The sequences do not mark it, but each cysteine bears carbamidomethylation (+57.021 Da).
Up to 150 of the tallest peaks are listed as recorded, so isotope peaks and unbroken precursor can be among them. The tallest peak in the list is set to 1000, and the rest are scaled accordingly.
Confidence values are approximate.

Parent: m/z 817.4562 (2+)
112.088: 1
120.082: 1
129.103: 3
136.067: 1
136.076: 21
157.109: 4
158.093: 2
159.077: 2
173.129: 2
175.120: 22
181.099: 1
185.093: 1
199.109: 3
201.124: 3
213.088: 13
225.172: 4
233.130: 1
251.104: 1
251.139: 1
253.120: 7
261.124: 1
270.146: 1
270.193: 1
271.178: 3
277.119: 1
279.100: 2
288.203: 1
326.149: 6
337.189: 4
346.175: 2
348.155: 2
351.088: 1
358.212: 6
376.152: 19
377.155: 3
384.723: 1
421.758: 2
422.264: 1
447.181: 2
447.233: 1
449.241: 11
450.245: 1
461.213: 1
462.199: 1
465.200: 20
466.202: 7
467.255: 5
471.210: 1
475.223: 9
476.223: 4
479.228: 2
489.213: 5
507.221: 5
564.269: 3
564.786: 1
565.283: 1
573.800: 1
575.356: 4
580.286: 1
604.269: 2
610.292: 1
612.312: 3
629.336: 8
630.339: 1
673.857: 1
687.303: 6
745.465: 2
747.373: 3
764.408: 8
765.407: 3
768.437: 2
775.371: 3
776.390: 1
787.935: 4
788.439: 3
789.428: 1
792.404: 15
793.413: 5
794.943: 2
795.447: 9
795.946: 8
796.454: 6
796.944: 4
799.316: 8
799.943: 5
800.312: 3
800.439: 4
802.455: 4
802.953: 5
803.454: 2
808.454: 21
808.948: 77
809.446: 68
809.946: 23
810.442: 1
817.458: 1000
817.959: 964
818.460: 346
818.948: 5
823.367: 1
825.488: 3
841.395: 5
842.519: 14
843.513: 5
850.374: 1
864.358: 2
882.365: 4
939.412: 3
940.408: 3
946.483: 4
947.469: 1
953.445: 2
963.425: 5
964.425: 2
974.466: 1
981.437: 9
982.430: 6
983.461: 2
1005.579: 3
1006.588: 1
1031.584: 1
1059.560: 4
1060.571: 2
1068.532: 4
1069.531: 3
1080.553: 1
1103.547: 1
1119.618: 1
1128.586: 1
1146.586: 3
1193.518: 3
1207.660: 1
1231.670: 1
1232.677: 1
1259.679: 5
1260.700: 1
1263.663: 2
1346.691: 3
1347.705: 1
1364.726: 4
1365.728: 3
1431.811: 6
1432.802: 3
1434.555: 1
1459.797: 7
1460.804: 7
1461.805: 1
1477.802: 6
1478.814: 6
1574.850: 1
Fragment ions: 112.088 [immonium R-NH3]; 136.076 [immonium Y]; 157.109 [y(1)-H2O]; 158.093 [y(1)-NH3]; 159.077 [TG internal]; 173.129 [LS-CO internal]; 175.120 [y(1)]; 201.124 [LS internal]; 233.130 [YP-CO internal]; 261.124 [YP internal]; 270.193 [b(2)]; 271.178 [y(2)-NH3]; 288.203 [y(2)]; 358.212 [y(3)-NH3]; 421.758 [y(8)++]; 462.199 [SNYP internal]; 564.786 [b(11)-H2O++]; 565.283 [b(11)-H2O++ M+1]; 573.800 [b(11)++]; 575.356 [y(5)]; 612.312 [b(6)-NH3]; 629.336 [b(6)]; 630.339 [b(6) M+1]; 673.857 [b(13)++]; 745.465 [y(7)]; 764.408 [a(7)]; 765.407 [a(7) M+1]; 775.371 [b(7)-NH3]; 792.404 [b(7)]; 793.413 [b(7) M+1]; 808.454 [precursor-H2O++]; 808.948 [precursor-NH3++]; 809.446 [precursor-NH3++ M+1]; 809.946 [precursor-NH3++ M+2]; 810.442 [precursor-NH3++ M+3]; 817.458 [precursor++]; 817.959 [precursor++ M+1]; 818.460 [precursor++ M+2]; 825.488 [y(8)-NH3]; 842.519 [y(8)]; 946.483 [b(9)]; 1005.579 [y(9)]; 1006.588 [y(9) M+1]; 1059.560 [b(10)]; 1060.571 [b(10) M+1]; 1119.618 [y(10)]; 1128.586 [b(11)-H2O]; 1146.586 [b(11)]; 1259.679 [b(12)]; 1263.663 [y(12)]; 1346.691 [b(13)]; 1347.705 [b(13) M+1]; 1364.726 [y(13)]; 1365.728 [y(13) M+1]; 1459.797 [b(14)]; 1460.804 [b(14) M+1]; 1461.805 [b(14) M+2]; 1477.802 [y(14)]; 1478.814 [y(14) M+1]
Candidate: RLTGSNYPGLSISLR, firm, 99%
Mods: none | Molecular formula: C71H120N22O22 | Bonds covered: 13 of 14 | Source protein: Delta(3,5)-Delta(2,4)-dienoyl-CoA isomerase, mitochondrial (ECH1, Q13011) | Precursor neutral mass: 1632.898 Da | Residues whose order the peaks leave open: G4-S5

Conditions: The sample under study is from Homo sapiens. Protease used: trypsin. Frag. method: HCD.